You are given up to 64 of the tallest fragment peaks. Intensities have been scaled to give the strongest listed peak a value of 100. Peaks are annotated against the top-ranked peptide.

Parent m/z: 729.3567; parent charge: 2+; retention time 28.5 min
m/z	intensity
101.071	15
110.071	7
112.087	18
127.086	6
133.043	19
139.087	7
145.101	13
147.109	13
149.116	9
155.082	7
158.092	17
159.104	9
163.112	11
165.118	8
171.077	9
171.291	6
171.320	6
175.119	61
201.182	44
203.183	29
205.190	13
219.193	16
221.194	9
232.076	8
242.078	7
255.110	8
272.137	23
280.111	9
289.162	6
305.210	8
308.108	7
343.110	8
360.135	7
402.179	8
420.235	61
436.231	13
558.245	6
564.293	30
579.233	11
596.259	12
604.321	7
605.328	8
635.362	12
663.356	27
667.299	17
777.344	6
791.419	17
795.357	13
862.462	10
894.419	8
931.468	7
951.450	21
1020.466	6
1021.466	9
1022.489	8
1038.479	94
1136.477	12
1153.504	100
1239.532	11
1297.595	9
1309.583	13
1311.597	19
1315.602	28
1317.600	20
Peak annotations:
| m/z | ion |
|---|---|
| 175.119 | y1 |
| 289.162 | y2 |
| 436.231 | y3 |
| 596.259 | y4 |
| 667.299 | y5 |
| 795.357 | y6 |
| 894.419 | y7 |
| 951.450 | y8 |
| 1038.479 | y9 |
| 420.235 | b1 |
| 564.293 | b3 |
| 663.356 | b4 |
| 791.419 | b5 |
| 862.462 | b6 |
| 1022.489 | b7 |
| 158.092 | y1-NH3 |
| 272.137 | y2-NH3 |
| 579.233 | y4-NH3 |
| 1020.466 | y9-H2O |
| 232.076 | internal-AC[Carbamidomethyl] |
| 280.111 | internal-C[Carbamidomethyl]F-CO |
| 308.108 | internal-C[Carbamidomethyl]F |
| 360.135 | internal-QAC[Carbamidomethyl] |
| 101.071 | Q immonium |
| 112.087 | R-NH3 immonium |
| 133.043 | C(cam) immonium |
| 305.210 | cleaved tag |
Top hit: [iTRAQ8plex]-DSGVQAC[Carbamidomethyl]FNR
How sure: 99%
Theoretical neutral mass: 1456.7036 Da
Bond coverage: 9 of 9
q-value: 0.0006
Observed mass: 1456.699 Da
Residues the ladder does not order: none

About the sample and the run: The sample analysed here came from Capra hircus. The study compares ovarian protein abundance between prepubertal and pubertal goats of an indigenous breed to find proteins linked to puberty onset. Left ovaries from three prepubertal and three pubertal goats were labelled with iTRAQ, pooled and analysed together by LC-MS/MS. The sample: strain: Anhui white goat; material: ovary; itraq mix: prepubertal and pubertal ovaries. Peptides were generated by digestion with trypsin. The measurements were made on Q Exactive HF.